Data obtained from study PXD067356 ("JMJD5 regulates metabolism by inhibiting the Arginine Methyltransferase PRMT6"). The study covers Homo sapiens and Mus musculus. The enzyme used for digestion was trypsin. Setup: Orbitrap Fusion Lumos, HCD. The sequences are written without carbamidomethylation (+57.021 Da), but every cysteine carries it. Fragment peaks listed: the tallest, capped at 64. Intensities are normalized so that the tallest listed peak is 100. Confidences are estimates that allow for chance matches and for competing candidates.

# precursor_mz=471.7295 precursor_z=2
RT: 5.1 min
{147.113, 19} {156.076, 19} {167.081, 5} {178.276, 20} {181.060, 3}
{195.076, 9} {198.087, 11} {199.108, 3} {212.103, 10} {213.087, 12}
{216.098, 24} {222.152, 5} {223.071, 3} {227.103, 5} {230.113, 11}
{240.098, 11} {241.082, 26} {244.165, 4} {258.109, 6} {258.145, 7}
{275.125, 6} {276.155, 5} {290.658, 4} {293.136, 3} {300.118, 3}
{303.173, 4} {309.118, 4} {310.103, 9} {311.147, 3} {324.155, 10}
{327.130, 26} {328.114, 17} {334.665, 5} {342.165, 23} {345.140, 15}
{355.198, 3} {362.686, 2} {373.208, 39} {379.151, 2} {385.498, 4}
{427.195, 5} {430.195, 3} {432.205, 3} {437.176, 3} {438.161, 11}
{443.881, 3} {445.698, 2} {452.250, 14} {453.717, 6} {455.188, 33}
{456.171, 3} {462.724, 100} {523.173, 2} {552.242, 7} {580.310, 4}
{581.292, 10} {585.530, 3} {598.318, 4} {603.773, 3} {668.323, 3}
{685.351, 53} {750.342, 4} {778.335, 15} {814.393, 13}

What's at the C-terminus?
Lysine, written K.

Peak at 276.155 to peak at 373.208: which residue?
Peak-to-peak difference 97.053; matches proline (P), residue mass 97.053.

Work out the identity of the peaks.
y1 +K: 147.11
y2 +E: 276.16
y3 +P: 373.21
y5 +QP: 598.32
y6 +S: 685.35
y7 +E: 814.39
b2 +QE: 258.11
b3 +S: 345.14
y2-H2O: 258.15
y3-H2O: 355.20
y4-H2O: 452.25
y5-H2O: 580.31
y5-NH3: 581.29
y5-H2O^2: 290.66
y6-NH3: 668.32
y6-NH3^2: 334.67
b2-H2O: 240.10
b2-NH3: 241.08
b3-H2O: 327.13
b3-NH3: 328.11
b4-H2O: 455.19
b4-NH3: 456.17
b5-H2O: 552.24
b7-H2O: 778.34
a2: 230.11
precursor-H2O^2: 462.72
internal-SQ-H2O: 198.09
internal-PE-CO: 199.11
internal-SQ: 216.10
internal-PE: 227.10
internal-PPE: 324.16

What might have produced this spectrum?
  QESQPPEK (secure, 99%)

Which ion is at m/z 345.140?
You are looking at b3 at m/z 345.140, which corresponds to the first 3 residues (QES), charge 1+.

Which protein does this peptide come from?
Centrosomal protein of 170 kDa (CEP170, Q5SW79, Homo sapiens), residues 783 to 790.

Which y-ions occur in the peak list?
y1, y2, y3, y5, y6 and y7.

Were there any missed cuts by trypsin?
There are none.